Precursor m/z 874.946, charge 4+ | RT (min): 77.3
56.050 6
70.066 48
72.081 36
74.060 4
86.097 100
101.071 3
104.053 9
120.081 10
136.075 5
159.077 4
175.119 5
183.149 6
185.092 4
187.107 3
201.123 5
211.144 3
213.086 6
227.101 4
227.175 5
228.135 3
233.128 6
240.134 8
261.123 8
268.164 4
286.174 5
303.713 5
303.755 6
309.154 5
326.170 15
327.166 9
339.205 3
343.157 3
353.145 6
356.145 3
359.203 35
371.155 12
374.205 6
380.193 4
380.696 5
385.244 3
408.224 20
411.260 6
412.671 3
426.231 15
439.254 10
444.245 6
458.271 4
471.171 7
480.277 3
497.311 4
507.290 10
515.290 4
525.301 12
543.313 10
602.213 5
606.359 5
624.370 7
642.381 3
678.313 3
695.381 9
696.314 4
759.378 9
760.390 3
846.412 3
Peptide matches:
#1 GTVSVVVPEEDMPYLPDGTPIDILLSPM[Oxidation]GVPSR, 90%
Mods: oxidation on M28
Monoisotopic mass: 3495.7517 Da
Backbone bonds with an ion: 10 of 32
Protein match: DNA-directed RNA polymerase subunit beta (rpoB, A0A3F3HHE0)
Location: 931-963
Taxon: Fructobacillus tropaeoli
Order taken from the database: G1-T2, V3-V5, P8-L25, P27-M28, P31-S32
Labelled peaks:
56.050 6 ?
70.066 48 imm P
72.081 36 imm V
74.060 4 imm T
86.097 100 imm L/I
101.071 3 ?
104.053 9 imm M
120.081 10 ?
136.075 5 imm Y
159.077 4 b2
175.119 5 y1
183.149 6 int. LP-CO
185.092 4 int. SP
187.107 3 int. VS
201.123 5 int. TV
211.144 3 int. LP
213.086 6 int. PD
227.101 4 int. PE
227.175 5 int. IL
228.135 3 ?
233.128 6 int. PY-CO
240.134 8 b3-H2O
261.123 8 int. PY
268.164 4 int. VSV-H2O
286.174 5 int. VSV
303.713 5 ?
303.755 6 ?
309.154 5 ?
326.170 15 int. VPE
327.166 9 b4-H2O
339.205 3 ?
343.157 3 ?
353.145 6 ?
356.145 3 int. PEE
359.203 35 y3
371.155 12 int. PDGT
374.205 6 int. PYL
380.193 4 y7++
380.696 5 ?
385.244 3 int. VSVV
408.224 20 ?
411.260 6 int. LLSP
412.671 3 ?
426.231 15 b5-H2O
439.254 10 int. PIDI
444.245 6 b5
458.271 4 y4
471.171 7 int. PEED
480.277 3 ?
497.311 4 ?
507.290 10 ?
515.290 4 y5
525.301 12 b6-H2O
543.313 10 b6
602.213 5 int. PEEDM
606.359 5 ?
624.370 7 b7-H2O
642.381 3 b7
678.313 3 ?
695.381 9 y7-CH4SO
696.314 4 ?
759.378 9 y7
760.390 3 ?
846.412 3 y8

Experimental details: Species sampled: Fructobacillus tropaeoli. Conditions of this sample: strain: CRL 2034; material: cell-free extract; medium: MRSf; time: 24 h growth; extract: size-exclusion chromatography selenium peak fraction, trypsin digest. For digestion, trypsin was used. The spectra come from Q Exactive HF, and fragmentation was by HCD.